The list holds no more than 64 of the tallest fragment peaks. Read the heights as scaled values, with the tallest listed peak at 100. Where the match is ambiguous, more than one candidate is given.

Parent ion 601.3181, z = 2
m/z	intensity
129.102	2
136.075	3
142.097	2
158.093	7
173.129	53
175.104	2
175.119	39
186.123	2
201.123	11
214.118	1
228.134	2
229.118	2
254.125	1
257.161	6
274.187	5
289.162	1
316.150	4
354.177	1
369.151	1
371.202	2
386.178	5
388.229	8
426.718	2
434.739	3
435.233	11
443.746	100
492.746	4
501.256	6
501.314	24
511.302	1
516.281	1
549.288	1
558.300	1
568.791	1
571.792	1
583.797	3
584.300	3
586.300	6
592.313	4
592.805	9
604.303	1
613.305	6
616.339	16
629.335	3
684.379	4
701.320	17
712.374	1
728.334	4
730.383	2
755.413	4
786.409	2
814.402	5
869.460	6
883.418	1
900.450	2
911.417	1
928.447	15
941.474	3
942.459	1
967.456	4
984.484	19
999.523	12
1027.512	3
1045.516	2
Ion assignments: 175.119 y1, 274.187 y2, 388.229 y3, 501.314 y4, 616.339 y5, 443.746 y7++, 501.256 y8++, 201.123 b2, 316.150 b3, 586.300 b5, 701.320 b6, 814.402 b7, 928.447 b8, 1027.512 b9, 158.093 y1-NH3, 257.161 y2-NH3, 371.202 y3-NH3, 755.413 y6-NH3, 869.460 y7-NH3, 434.739 y7-H2O++, 435.233 y7-NH3++, 984.484 y8-NH3, 492.746 y8-NH3++, 549.288 y9-NH3++, 911.417 b8-NH3, 173.129 a2, 558.300 a5, 786.409 a7, 900.450 a8, 999.523 a9, 592.313 precursor-H2O++, 592.805 precursor-NH3++, 186.123 internal-NV-CO, 214.118 internal-NV, 228.134 internal-IN, 229.118 internal-LD, 386.178 internal-DNR
Suggested sequence: SLDNRDINVR (confident, 99%)
Modifications: none
Molecular formula: C48H84N18O18
Calculated mass: 1200.6211 Da
Error: +0.5 ppm
Explained intensity: 87%
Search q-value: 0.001
Precursor neutral mass: 1200.622 Da

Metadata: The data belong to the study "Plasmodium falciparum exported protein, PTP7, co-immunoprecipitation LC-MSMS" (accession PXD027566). This one is from Plasmodium falciparum 3D7. Experimental condition: material: infected red blood cells, mid-trophozoite stage; genotype: PTP7-GFP endogenous tag; treatment: GFP-Trap pull-down of PTP7-GFP; time: mid-trophozoite stage; medium: RPMI 1640 with human serum and AlbuMAX II, human red blood cells; extract: co-immunoprecipitation eluate (GFP-Trap). The proteins were cleaved with trypsin. For these measurements the instrument was Q Exactive HF.